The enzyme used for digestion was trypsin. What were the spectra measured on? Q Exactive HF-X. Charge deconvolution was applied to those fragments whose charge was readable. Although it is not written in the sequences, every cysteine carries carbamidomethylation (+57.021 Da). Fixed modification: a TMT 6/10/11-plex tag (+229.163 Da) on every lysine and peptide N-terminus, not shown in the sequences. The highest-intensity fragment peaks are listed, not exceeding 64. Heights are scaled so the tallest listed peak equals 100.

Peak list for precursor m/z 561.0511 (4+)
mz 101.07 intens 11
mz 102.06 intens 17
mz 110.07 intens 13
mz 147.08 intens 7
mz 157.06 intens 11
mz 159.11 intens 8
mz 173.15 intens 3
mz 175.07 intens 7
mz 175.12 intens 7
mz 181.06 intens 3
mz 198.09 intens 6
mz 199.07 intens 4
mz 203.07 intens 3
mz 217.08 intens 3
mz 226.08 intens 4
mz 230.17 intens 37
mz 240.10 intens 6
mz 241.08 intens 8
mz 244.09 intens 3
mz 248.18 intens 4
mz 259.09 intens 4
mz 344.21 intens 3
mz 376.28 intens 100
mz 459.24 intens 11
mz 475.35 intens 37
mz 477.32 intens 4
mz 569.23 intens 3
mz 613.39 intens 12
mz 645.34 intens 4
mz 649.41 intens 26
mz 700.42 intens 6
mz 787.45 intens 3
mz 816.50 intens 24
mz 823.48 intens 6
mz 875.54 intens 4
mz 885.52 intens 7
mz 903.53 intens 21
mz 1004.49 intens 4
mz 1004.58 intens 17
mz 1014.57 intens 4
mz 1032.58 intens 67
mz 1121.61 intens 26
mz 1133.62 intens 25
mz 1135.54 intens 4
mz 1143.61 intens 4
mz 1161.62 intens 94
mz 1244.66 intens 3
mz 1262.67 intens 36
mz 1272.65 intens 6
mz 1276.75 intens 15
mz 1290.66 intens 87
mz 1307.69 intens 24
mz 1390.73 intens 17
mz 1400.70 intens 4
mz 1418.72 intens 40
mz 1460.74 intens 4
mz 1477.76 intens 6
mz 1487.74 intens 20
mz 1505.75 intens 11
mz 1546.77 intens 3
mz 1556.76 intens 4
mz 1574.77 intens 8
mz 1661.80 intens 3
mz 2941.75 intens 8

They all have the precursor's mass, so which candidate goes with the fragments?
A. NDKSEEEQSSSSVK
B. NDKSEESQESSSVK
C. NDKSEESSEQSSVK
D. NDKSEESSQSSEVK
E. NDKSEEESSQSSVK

Option A. Count of matched b and y ions: 13 for A, 10 for B, 9 for C, 8 for D and 10 for E.

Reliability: very strong
Interpreted peaks:
mz,ion
101.07,imm. Q
102.06,imm. E
147.08,int. SS-CO
157.06,int. SS-H2O
175.07,int. SS
199.07,int. SE-H2O
217.08,int. SE
230.17,tag ion
241.08,int. EE-H2O
259.09,int. EE
344.21,b1
376.28,y1
459.24,b2
475.35,y2
649.41,y4
816.50,b3
823.48,y6
875.54,a4
885.52,b4-H2O
903.53,b4
1004.58,a5
1014.57,b5-H2O
1032.58,b5
1133.62,a6
1143.61,b6-H2O
1161.62,b6
1262.67,a7
1272.65,b7-H2O
1290.66,b7
1390.73,a8
1400.70,b8-H2O
1418.72,b8
1477.76,a9
1487.74,b9-H2O
1505.75,b9
1574.77,b10-H2O
1661.80,b11-H2O